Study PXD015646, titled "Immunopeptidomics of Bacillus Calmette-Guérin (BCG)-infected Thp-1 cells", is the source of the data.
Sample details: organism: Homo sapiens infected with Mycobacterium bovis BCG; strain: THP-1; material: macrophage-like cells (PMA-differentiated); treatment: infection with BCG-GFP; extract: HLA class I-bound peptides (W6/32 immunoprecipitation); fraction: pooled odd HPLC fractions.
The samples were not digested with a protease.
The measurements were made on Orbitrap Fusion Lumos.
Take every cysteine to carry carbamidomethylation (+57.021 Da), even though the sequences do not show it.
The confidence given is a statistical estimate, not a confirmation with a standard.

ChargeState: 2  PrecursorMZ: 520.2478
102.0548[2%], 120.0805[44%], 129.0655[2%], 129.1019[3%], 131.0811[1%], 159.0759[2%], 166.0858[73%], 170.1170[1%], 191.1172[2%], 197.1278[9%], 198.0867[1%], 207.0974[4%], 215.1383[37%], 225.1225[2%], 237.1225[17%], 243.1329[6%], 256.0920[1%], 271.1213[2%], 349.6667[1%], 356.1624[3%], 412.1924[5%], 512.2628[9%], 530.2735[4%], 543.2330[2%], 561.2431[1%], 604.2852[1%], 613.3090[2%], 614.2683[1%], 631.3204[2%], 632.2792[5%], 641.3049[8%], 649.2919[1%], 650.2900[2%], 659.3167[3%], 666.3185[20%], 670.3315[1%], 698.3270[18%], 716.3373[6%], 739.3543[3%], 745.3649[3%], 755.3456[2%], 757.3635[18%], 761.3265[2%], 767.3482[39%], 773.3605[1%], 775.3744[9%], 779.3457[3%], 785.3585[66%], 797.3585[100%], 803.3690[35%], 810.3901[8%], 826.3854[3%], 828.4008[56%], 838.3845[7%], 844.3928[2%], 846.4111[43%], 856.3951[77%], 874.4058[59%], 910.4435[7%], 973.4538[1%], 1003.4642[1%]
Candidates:
1. EIMREGSAF - 99%
Chemical formula: C44H70N12O15S; Monoisotopic mass: 1038.4804 Da; Precursor error: +0.6 ppm; Matched intensity: 77%; Bond coverage: 8 of 8; Order taken from the database: none
What each peak is:
a1: 102.05
imm F: 120.08
int(SA-CO): 131.08
int(SA): 159.08
y1: 166.09
a2: 215.14
b2-H2O: 225.12
y2: 237.12
b2: 243.13
b6-H2O²⁺: 349.67
b3-H2O: 356.16
b4-H2O: 512.26
b4: 530.27
a5: 631.32
b5-H2O: 641.30
y6-NH3: 649.29
b5: 659.32
y6: 666.32
b6-H2O: 698.33
b6: 716.34
a7: 775.37
y7-H2O: 779.35
b7-H2O: 785.36
y7: 797.36
b7: 803.37
a8: 846.41
b8-H2O: 856.40
b8: 874.41
y8: 910.44